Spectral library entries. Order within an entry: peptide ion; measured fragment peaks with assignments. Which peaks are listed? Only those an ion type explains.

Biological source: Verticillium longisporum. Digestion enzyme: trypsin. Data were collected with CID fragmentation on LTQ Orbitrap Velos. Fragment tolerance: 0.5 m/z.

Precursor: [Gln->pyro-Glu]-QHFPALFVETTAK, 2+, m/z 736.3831
1223.6 | 5 (y11+)
1077.6 | 77 (y10+ iso1)
1076.6 | 100 (y10+)
908.6 | 13 (y8+)
824.4 | 19 (b7+)
795.5 | 40 (y7+)
677.3 | 29 (b6+)
648.3 | 10 (y6+)
631.3 | 9 (y6-NH3+)
420.2 | 9 (y4+)
397.2 | 12 (b3+ iso1)
396.2 | 62 (b3+)
368.1 | 11 (a3+)
249.2 | 44 (b2+)
Estimated confidence: 99%

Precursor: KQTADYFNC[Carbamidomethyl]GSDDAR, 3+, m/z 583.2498
969.6 | 5 (b8+ iso1)
968.5 | 11 (b8+)
894.4 | 15 (y8+)
855.5 | 6 (b7+ iso1)
854.4 | 26 (b7+)
780.3 | 23 (y7+)
762.3 | 7 (y7-H2O+)
752.0 | 15 (b13++)
708.4 | 5 (b6+ iso1)
707.3 | 39 (b6+)
694.4 | 5 (b12++)
637.1 | 12 (b11++)
621.5 | 12 (y6+ iso1)
620.3 | 77 (y6+)
565.1 | 100 (b9++)
563.2 | 27 (y5+)
556.0 | 33 (b9-H2O++)
544.2 | 8 (b5+)
521.3 | 13 (y9++)
484.7 | 20 (b8++)
477.3 | 5 (y4+ iso1)
476.3 | 29 (y4+)
447.8 | 26 (y8++)
427.8 | 6 (b7++)
390.7 | 14 (y7++)
361.2 | 9 (y3+)
246.1 | 15 (y2+)
Estimated confidence: 99%

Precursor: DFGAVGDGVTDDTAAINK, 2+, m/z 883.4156
1505.4 | 54 (b16+)
1375.6 | 21 (y14+)
1321.5 | 11 (b14+)
1303.5 | 7 (b14-H2O+)
1276.7 | 100 (y13+)
1250.5 | 15 (b13+)
1219.5 | 12 (y12+)
1105.6 | 6 (y11+ iso1)
1104.7 | 40 (y11+)
1047.6 | 8 (y10+)
948.3 | 61 (y9+)
847.4 | 24 (y8+)
829.5 | 8 (y8-H2O+)
818.3 | 38 (b9+)
800.3 | 10 (b9-H2O+)
752.2 | 19 (y16++)
688.4 | 16 (y14++)
662.3 | 10 (b7+)
617.3 | 6 (y6+)
547.4 | 11 (b6+)
516.4 | 7 (y5+)
490.2 | 18 (b5+)
445.3 | 12 (y4+)
391.2 | 12 (b4+)
374.3 | 7 (y3+)
320.1 | 6 (b3+)
261.1 | 6 (y2+)
Estimated confidence: 99%

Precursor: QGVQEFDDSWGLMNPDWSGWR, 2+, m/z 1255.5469
1988.7 | 4 (b17-NH3+)
1969.8 | 5 (y16+ iso1)
1968.9 | 6 (y16+)
1822.8 | 3 (y15+ iso1)
1821.8 | 9 (y15+)
1820.6 | 4 (b16+ iso1)
1819.6 | 4 (b16+)
1801.7 | 7 (b16-H2O+)
1707.8 | 8 (y14+ iso1)
1706.6 | 14 (y14+)
1608.6 | 7 (b14+ iso1)
1607.6 | 14 (b14+)
1592.7 | 12 (y13+ iso1)
1591.6 | 27 (y13+)
1590.5 | 10 (b14-NH3+)
1589.6 | 4 (b14-H2O+)
1573.7 | 4 (y13-H2O+)
1505.8 | 5 (y12+ iso1)
1504.7 | 17 (y12+)
1476.5 | 14 (b13-NH3+)
1475.6 | 9 (b13-H2O+)
1362.5 | 6 (b12+)
1346.5 | 4 (b12-NH3+ iso1)
1345.4 | 16 (b12-NH3+)
1319.7 | 10 (y11+ iso1)
1318.5 | 50 (y11+)
1246.6 | 7 (prec-H2O++)
1192.5 | 11 (b10+)
1149.5 | 10 (y9+ iso1)
1148.6 | 36 (y9+)
1113.6 | 7 (y18++)
1018.6 | 16 (y8+ iso1)
1017.5 | 82 (y8+)
1006.6 | 3 (b9+)
989.4 | 7 (b9-NH3+)
919.4 | 7 (b8+)
904.5 | 21 (y7+ iso1)
903.5 | 100 (y7+)
901.4 | 9 (b8-H2O+)
804.3 | 5 (b7+)
691.4 | 27 (y5+)
672.3 | 5 (b6-NH3+)
505.3 | 10 (y4+)
418.3 | 6 (y3+)
Estimated confidence: 99%

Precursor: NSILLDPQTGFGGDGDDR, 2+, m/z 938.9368
1562.7 | 13 (y15+)
1449.7 | 21 (y14+)
1415.7 | 7 (b14+)
1336.6 | 56 (y13+)
1300.5 | 3 (b13+)
1243.6 | 4 (b12+)
1221.7 | 100 (y12+)
1203.5 | 9 (y12-H2O+)
1186.6 | 14 (b11+)
1169.6 | 2 (b11-NH3+)
996.5 | 13 (y10+)
982.6 | 6 (b9+)
895.6 | 15 (y9+)
881.4 | 5 (b8+)
878.4 | 3 (y9-NH3+)
863.7 | 2 (b8-H2O+)
838.5 | 13 (y8+)
782.0 | 10 (y15++)
691.4 | 16 (y7+)
656.3 | 17 (b6+)
639.2 | 4 (b6-NH3+)
634.4 | 2 (y6+)
541.2 | 7 (b5+)
523.3 | 6 (b5-H2O+)
462.1 | 5 (y4+)
428.1 | 4 (b4+)
315.4 | 8 (b3+)
290.4 | 2 (y2+)
Estimated confidence: 99%